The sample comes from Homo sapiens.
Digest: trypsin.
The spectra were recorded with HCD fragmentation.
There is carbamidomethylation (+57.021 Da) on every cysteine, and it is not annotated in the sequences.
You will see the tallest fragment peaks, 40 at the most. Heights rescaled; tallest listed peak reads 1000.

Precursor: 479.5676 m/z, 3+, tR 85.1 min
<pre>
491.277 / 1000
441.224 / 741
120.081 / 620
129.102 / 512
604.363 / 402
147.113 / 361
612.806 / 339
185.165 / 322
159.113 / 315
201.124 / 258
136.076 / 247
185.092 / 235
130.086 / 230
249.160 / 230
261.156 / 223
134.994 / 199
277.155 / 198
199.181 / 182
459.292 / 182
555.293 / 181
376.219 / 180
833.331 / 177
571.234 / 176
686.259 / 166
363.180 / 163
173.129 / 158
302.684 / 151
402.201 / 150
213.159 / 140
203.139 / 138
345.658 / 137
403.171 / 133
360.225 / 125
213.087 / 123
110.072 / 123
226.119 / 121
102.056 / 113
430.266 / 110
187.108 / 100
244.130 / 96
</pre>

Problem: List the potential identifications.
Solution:
1. DPDKDDFLGRMK: confident

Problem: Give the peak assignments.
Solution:
120.081,imm. F
129.102,y1-H2O
130.086,y1-NH3
147.113,y1
185.092,a2
213.087,b2
244.130,int(DK)
302.684,y5 2+
376.219,y6 2+
441.224,y11 3+
491.277,y4
555.293,y9 2+
571.234,b5
604.363,y5
612.806,y10 2+
686.259,b6
833.331,b7